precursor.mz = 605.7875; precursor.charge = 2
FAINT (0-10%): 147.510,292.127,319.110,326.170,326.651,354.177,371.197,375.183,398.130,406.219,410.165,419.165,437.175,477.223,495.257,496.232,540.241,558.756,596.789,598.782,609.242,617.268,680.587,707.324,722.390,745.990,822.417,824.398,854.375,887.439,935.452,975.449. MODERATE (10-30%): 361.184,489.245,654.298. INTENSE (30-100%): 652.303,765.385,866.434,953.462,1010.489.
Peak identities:
m/z 361.184: y3+
m/z 489.245: y4+
m/z 652.303: y5+
m/z 326.651: y5++
m/z 765.385: y6+
m/z 866.434: y7+
m/z 953.462: y8+
m/z 1010.489: y9+
m/z 935.452: y8-H2O+
m/z 596.789: precursor-H2O++
m/z 292.127: int YQ
Sequences that fit:
- AEGSTLYQGER (99%)
Molecular formula: C50H79N15O20
Matched intensity: 71%
Cleavages seen: 7 of 10

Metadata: The proteins were cleaved with trypsin.